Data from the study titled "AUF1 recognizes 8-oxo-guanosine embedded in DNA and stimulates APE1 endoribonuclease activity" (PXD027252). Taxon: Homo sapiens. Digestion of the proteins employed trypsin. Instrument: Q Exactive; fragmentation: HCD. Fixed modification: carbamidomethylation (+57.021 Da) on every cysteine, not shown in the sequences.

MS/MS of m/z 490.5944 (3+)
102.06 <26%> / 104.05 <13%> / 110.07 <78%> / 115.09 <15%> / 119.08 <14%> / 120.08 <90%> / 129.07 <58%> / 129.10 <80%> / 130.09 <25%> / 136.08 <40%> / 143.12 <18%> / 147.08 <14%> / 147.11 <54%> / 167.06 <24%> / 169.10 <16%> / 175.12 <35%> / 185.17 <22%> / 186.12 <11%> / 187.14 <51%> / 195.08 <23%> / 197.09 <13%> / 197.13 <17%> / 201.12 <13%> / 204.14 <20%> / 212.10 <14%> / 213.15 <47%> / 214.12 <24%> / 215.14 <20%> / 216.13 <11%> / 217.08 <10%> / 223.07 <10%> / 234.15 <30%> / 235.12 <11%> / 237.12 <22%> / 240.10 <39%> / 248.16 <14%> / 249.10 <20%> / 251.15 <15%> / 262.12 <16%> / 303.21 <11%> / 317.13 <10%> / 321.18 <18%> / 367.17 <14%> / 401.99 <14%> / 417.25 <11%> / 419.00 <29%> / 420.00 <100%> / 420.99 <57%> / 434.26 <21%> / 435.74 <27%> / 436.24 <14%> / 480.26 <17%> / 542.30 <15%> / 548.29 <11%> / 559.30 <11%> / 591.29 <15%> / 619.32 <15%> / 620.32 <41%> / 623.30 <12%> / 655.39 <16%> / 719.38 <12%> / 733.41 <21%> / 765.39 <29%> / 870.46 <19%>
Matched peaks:
m/z 147.11: y1
m/z 234.15: y2
m/z 321.18: y3
m/z 434.26: y4
m/z 620.32: y6
m/z 733.41: y7
m/z 870.46: y8
m/z 435.74: y8^2
m/z 129.10: y1-H2O
m/z 130.09: y1-NH3
m/z 216.13: y2-H2O
m/z 240.10: b2-H2O
m/z 102.06: a1
m/z 367.17: int(TQH)
m/z 480.26: int(ITQH)
m/z 110.07: imm H
Proposed sequence: EQITQHIADLSSK - 99%
Modifications: none | Elemental formula: C62H104N18O23 | Error: +6.3 ppm | Intensity explained: 32% | Cleavages seen: 7 of 12 | Source protein: DNA ligase 3 (LIG3, P49916)